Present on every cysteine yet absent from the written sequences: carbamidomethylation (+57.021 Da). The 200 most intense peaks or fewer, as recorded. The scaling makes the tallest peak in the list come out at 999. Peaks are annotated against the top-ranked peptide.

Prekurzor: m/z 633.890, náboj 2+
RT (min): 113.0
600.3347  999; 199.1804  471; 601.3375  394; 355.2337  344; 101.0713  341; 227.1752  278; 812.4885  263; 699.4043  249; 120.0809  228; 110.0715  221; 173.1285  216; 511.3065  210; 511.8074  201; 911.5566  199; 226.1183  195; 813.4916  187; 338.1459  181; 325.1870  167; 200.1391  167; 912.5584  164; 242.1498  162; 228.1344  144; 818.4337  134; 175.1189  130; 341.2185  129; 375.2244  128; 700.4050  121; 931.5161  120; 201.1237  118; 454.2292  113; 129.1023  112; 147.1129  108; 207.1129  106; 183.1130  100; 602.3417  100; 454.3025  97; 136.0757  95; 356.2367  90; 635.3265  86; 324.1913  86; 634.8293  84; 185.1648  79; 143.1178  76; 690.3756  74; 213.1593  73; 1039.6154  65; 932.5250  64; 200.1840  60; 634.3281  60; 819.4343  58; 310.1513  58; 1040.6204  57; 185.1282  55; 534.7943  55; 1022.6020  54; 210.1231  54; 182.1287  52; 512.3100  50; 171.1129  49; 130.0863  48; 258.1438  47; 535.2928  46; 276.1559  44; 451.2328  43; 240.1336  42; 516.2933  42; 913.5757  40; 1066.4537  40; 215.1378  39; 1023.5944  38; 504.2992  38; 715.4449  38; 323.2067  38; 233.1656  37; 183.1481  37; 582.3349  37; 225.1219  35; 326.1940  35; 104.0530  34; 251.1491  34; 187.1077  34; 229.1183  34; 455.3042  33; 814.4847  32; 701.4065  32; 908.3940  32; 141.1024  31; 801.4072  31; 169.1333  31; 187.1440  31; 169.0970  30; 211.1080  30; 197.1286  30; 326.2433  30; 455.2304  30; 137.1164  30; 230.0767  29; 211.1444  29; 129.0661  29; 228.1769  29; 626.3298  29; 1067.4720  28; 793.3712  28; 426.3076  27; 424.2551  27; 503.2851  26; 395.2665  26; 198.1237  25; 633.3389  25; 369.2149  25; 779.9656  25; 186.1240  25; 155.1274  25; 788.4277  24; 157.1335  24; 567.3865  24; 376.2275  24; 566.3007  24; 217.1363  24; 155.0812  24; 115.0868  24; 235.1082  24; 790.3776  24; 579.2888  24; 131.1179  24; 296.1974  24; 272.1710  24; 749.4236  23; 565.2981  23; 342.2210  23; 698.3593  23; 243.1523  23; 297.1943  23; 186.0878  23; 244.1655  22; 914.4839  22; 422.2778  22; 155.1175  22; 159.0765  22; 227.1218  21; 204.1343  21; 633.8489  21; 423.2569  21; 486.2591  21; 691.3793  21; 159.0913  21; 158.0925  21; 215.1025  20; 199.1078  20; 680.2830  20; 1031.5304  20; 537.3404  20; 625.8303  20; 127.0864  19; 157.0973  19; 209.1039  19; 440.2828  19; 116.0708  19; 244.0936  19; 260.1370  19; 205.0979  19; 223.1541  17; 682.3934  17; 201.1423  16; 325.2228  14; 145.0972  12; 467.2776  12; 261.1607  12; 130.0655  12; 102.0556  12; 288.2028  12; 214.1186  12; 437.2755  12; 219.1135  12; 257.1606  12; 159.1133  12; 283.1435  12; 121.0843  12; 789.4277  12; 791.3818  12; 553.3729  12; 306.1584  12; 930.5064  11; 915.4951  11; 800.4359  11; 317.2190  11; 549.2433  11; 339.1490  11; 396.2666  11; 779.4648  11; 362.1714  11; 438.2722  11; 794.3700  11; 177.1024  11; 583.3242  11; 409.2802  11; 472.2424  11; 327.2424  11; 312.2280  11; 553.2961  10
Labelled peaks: 147.1129 (y1 +K), 276.1559 (y2 +E), 375.2244 (y3 +V), 503.2851 (y4 +Q), 600.3347 (y5 +P), 699.4043 (y6 +V), 812.4885 (y7 +L), 911.5566 (y8 +V), 1039.6154 (y9 +Q), 227.1752 (b2 +LL), 355.2337 (b3 +Q), 454.3025 (b4 +V), 567.3865 (b5 +L), 129.1023 (y1-H2O), 130.0863 (y1-NH3), 258.1438 (y2-H2O), 486.2591 (y4-NH3), 511.3065 (y9-H2O++), 437.2755 (b4-NH3), 199.1804 (a2), 327.2424 (a3), 426.3076 (a4), 169.1333 (int. VP-CO), 185.1648 (int. VL-CO), 197.1286 (int. VP), 198.1237 (int. PQ-CO), 200.1391 (int. QV-CO), 211.1080 (int. VE-H2O), 213.1593 (int. VL), 226.1183 (int. PQ), 228.1344 (int. QV), 229.1183 (int. VE), 242.1498 (int. LQ), 312.2280 (int. VLV), 325.1870 (int. VPQ), 341.2185 (int. LQV), 409.2802 (int. VLVP), 424.2551 (int. VPQV), 438.2722 (int. LVPQ), 454.2292 (int. PQVE), 101.0713 (imm Q), 102.0556 (imm E), 200.1840 (a2 13C), 201.1423 (int. QV-CO 13C), 227.1218 (int. PQ 13C), 228.1769 (b2 13C), 243.1523 (int. LQ 13C), 326.1940 (int. VPQ 13C), 342.2210 (int. LQV 13C), 356.2367 (b3 13C), 376.2275 (y3 13C), 455.2304 (int. PQVE 13C), 455.3042 (b4 13C), 511.8074 (y9-H2O++ 13C), 512.3100 (y9-H2O++ 13C2), 601.3375 (y5 13C), 602.3417 (y5 13C2), 700.4050 (y6 13C), 701.4065 (y6 13C2), 813.4916 (y7 13C), 912.5584 (y8 13C), 1040.6204 (y9 13C)
Candidates:
- LLQVLVPQVEK picked at isotope +1, 90%
Calculated monoisotopic mass: 1264.7755 Da; Explained intensity: 58%; Backbone bonds with an ion: 9 of 10; Protein match: Protein HID1 (HID1, Q8IV36); Location: 700-710; Protein's organism: Homo sapiens; Measured neutral mass: 1265.765 Da (M+1 peak)
Probably mixed in: SLGTDLMNEMR [z=2] - 175.1189 (y1), 201.1237 (b2), 306.1584 (y2), 549.2433 (y4), 680.2830 (y5), 793.3712 (y6), 908.3940 (y7)

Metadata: The sample was sourced from Homo sapiens. Experimental condition: material: prostate tissue, FFPE radical prostatectomy; method: Super-SILAC spike-in standard, Q Exactive; extract: whole cell protein extract, FASP digest, SAX fractionation. Enzymatic digestion was performed using trypsin. Fragmentation = HCD.